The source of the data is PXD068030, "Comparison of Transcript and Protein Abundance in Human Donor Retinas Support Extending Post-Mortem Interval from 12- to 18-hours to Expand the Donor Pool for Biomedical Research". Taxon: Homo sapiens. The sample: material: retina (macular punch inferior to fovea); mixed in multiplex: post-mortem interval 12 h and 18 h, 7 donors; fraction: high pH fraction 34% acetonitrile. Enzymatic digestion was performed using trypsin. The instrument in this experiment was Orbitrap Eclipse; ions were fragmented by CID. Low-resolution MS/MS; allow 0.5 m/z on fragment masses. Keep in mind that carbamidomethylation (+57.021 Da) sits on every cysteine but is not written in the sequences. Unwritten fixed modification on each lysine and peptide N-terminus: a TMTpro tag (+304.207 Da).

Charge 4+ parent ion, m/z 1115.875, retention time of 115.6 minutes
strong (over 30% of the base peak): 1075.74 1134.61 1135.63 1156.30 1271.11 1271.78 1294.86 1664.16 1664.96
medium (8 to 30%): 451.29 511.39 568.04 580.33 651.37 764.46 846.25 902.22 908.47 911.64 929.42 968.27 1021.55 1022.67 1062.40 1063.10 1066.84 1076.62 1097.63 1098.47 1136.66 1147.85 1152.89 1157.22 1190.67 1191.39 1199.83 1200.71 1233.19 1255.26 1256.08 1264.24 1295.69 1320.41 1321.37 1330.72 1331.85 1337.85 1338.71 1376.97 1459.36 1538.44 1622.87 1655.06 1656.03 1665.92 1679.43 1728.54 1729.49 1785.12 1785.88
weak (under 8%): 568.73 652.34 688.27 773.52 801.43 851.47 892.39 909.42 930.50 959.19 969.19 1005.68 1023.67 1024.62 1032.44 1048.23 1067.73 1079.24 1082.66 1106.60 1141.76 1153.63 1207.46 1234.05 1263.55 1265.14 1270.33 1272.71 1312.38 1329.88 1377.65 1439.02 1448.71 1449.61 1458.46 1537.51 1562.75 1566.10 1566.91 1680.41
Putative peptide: ALGTGFGIIPVGGTYLIQSVPAELNMDHTVVLQLAEK [99%]
Formula: C191[13C]14H333N45[15N]4O58S
Taxon: Homo sapiens
Measured neutral mass: 4459.471 Da
Peak identities: 451.29 is y1, 580.33 is y2, 651.37 is y3, 764.46 is y4, 892.39 is y5, 1005.68 is y6, 1156.30 is y18^2+, 1199.83 is y19^2+, 1263.55 is y20^2+, 1320.41 is y21^2+, 1376.97 is y22^2+, 1458.46 is y23^2+, 1537.51 is y25^2+, 1566.10 is y26^2+, 1664.16 is y28^2+, 851.47 is b6, 908.47 is b7, 1021.55 is b8, 1134.61 is b9, 1330.72 is b11, 1075.74 is b19^2+, 1728.54 is b31^2+, 1785.12 is b32^2+, 1655.06 is y28-H2O^2+, 1066.84 is b19-H2O^2+, 652.34 is y3 iso1, 909.42 is b7 iso1, 1022.67 is b8 iso1, 1135.63 is b9 iso1